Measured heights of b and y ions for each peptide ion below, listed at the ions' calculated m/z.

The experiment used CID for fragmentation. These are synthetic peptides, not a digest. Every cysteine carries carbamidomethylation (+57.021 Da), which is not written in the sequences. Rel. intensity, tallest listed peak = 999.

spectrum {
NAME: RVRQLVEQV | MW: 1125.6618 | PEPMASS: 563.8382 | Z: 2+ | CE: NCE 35
327.214 / 67 (b5 2+)
376.748 / 100 (b6 2+)
412.278 / 67 (b3)
441.269 / 999 (b7 2+)
505.299 / 733 (b8 2+)
540.336 / 33 (b4)
970.568 / 33 (y8)
}

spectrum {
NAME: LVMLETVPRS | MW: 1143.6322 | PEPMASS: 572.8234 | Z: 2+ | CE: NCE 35
213.160 / 200 (b2)
262.151 / 20 (y2)
344.200 / 200 (b3)
344.685 / 30 (y6 2+)
359.204 / 999 (y3)
457.284 / 260 (b4)
458.272 / 430 (y4)
466.747 / 639 (y8 2+)
516.281 / 40 (y9 2+)
520.302 / 320 (b9 2+)
559.320 / 529 (y5)
586.327 / 140 (b5)
687.375 / 230 (b6)
688.362 / 719 (y6)
786.443 / 360 (b7)
801.446 / 380 (y7)
883.496 / 10 (b8)
932.487 / 699 (y8)
1031.555 / 10 (y9)
}

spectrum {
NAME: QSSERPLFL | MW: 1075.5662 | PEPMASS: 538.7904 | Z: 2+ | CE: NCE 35
216.098 / 73 (b2)
279.170 / 597 (y2)
387.729 / 12 (y6 2+)
399.709 / 24 (b7 2+)
431.245 / 49 (y7 2+)
432.173 / 37 (b4)
473.243 / 999 (b8 2+)
489.307 / 560 (y4)
588.274 / 122 (b5)
645.408 / 207 (y5)
774.451 / 73 (y6)
798.410 / 146 (b7)
861.483 / 256 (y7)
945.479 / 49 (b8)
948.515 / 37 (y8)
}

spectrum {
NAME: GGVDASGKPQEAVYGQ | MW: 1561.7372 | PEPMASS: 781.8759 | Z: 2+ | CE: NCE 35
367.161 / 320 (y3)
400.183 / 50 (b5)
466.230 / 60 (y4)
487.215 / 60 (b6)
537.267 / 40 (y5)
544.236 / 20 (b7)
549.265 / 50 (b12 2+)
598.799 / 120 (b13 2+)
617.807 / 20 (y12 2+)
666.309 / 110 (y6)
672.331 / 220 (b8)
675.320 / 40 (y13 2+)
680.331 / 260 (b14 2+)
708.841 / 490 (b15 2+)
724.854 / 50 (y14 2+)
753.365 / 40 (y15 2+)
769.384 / 60 (b9)
891.421 / 270 (y8)
897.442 / 30 (b10)
1019.516 / 20 (y9)
1026.485 / 90 (b11)
1076.537 / 90 (y10)
1097.522 / 130 (b12)
1163.569 / 70 (y11)
1196.591 / 999 (b13)
1234.606 / 30 (y12)
1359.654 / 220 (b14)
1416.675 / 70 (b15)
}